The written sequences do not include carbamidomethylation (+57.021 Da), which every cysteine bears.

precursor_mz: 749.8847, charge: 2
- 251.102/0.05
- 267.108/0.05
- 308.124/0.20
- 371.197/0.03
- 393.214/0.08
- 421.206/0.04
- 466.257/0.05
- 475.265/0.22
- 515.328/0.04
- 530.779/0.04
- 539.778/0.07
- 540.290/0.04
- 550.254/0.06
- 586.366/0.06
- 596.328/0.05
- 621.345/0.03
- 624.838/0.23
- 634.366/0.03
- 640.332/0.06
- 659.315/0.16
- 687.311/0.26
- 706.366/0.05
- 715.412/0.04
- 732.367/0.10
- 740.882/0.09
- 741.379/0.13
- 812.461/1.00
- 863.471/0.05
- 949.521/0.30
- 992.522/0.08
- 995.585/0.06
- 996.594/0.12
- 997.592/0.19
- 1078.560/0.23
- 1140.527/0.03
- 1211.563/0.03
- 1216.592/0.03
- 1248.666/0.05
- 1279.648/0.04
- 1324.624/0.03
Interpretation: SYGIEHPEAGVALR
Reliability: very high
PTMs: none | Molecular formula: C66H103N19O21 | Calculated mass: 1497.7576 Da | Precursor error: -1.8 ppm | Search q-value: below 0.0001
Ions assigned:
- b2, 251.102
- EH internal, 267.108
- b3, 308.124
- a4, 393.214
- b4, 421.206
- y9-H2O++, 466.257
- y9++, 475.265
- y5, 515.328
- y10-H2O++, 530.779
- y10++, 539.778
- b5, 550.254
- y6, 586.366
- y11++, 596.328
- y12++, 624.838
- a6, 659.315
- b6, 687.311
- y13++, 706.366
- y7, 715.412
- precursor-H2O++, 740.882
- precursor-NH3++, 741.379
- y8, 812.461
- y9, 949.521
- y10, 1078.560
- b11, 1140.527
- b12, 1211.563
- y12, 1248.666

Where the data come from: Digestion enzyme: trypsin. Acquisition details: instrument Orbitrap Exploris 480, fragmentation HCD.